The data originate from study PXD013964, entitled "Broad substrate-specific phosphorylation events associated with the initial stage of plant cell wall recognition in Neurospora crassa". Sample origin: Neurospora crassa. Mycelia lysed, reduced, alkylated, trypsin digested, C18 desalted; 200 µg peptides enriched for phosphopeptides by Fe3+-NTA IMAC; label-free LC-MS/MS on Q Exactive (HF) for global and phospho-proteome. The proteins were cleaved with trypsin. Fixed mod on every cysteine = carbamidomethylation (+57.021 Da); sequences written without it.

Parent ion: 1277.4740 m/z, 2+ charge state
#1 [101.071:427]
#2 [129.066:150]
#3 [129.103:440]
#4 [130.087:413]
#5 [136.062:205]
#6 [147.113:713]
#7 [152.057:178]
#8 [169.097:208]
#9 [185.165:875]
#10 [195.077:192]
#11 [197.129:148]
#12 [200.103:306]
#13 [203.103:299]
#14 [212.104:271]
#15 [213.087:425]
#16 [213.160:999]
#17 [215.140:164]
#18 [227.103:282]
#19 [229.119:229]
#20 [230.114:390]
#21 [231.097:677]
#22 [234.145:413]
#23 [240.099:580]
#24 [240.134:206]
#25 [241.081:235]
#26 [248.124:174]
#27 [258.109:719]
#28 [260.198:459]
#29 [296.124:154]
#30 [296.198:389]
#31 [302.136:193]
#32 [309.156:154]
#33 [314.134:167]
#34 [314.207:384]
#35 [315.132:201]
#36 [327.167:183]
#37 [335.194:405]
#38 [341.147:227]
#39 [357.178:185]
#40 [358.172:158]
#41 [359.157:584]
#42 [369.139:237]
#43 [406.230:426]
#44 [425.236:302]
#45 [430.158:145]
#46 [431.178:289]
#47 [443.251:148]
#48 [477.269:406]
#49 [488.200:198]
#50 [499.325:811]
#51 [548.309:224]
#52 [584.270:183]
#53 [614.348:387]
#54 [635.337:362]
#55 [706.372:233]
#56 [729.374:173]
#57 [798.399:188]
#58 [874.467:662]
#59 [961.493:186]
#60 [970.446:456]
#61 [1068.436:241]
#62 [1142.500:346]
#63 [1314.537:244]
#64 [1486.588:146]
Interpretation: VLTEQEGDGDGDGDGDS(ph)DDGS(ph)IIK
Certainty: 90%
Alternative assignments: none
Modifications: phosphorylation on S17 and phosphorylation on S21
Elemental formula: C94H150N26O53P2
Error: +0.7 ppm
Explained intensity: 39%
Bonds covered: 5 of 23
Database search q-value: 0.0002
Observed mass: 2552.933 Da
Fragment annotation: imm(Q) (101.071); y(1)-H2O (129.103); y(1)-NH3 (130.087); y(1) (147.113); a(2) (185.165); b(2) (213.160); y(2) (260.198); b(3)-H2O (296.198); b(3) (314.207); int. QEG (315.132); int. TEQ-H2O (341.147); int. TEQ (359.157); b(4)-H2O (425.236); int. QEGD (430.158); b(4) (443.251); int. TEQE (488.200); y(5)-H3PO4 (499.325); y(6)-H3PO4 (614.348); y(7)-H3PO4 (729.374)